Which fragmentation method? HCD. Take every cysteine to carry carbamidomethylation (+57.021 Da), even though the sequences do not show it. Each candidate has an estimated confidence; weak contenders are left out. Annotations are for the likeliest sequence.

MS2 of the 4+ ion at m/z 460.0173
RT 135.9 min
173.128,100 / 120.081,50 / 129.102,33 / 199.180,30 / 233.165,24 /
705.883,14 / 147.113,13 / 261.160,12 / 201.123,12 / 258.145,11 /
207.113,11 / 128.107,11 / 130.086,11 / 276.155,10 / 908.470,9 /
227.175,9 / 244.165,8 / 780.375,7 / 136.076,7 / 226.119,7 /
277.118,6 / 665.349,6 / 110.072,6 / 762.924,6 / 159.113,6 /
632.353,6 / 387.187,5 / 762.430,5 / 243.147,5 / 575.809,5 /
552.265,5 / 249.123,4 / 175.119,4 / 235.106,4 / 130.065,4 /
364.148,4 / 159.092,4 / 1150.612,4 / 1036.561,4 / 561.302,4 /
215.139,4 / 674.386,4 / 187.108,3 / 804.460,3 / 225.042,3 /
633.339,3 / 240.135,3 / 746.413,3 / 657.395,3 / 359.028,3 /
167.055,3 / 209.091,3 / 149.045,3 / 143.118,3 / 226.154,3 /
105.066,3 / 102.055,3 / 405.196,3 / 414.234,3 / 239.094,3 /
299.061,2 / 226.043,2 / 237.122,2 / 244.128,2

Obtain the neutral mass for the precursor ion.
1836.040 Da, i.e. (m/z − 1.00728) × 4.

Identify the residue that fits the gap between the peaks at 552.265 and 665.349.
Subtraction gives 113.084, which matches the residue mass of leucine or isoleucine (L/I) (113.084).

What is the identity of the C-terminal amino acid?
K, lysine.

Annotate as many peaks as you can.
147.11 y1 +K
276.16 y2 +E
405.20 y3 +E
552.27 y4 +F
665.35 y5 +L
780.38 y6 +D
908.47 y7 +K
1036.56 y8 +K
1150.61 y9 +N
575.81 y9^2
632.35 y10^2 +L
705.88 y11^2 +F
762.43 y12^2 +L
201.12 b2 +SI
129.10 y1-H2O
130.09 y1-NH3
258.15 y2-H2O
387.19 y3-H2O
173.13 a2
199.18 int II-CO
227.18 int II
233.17 int LF-CO
243.15 int NK
244.13 int KD
249.12 int FE-CO
261.16 int LF
277.12 int FE
102.06 imm E
120.08 imm F

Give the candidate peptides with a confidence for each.
SIILFLNKKDLFEEK (99%)

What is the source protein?
Guanine nucleotide-binding protein G(i) subunit alpha-3 (GNAI3, P08754), residues 263 to 277; the same sequence is also encoded elsewhere (other genes: 2).

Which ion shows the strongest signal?
What appears at m/z 173.128 is a2, namely the first 2 residues (SI), charge 1+, minus CO.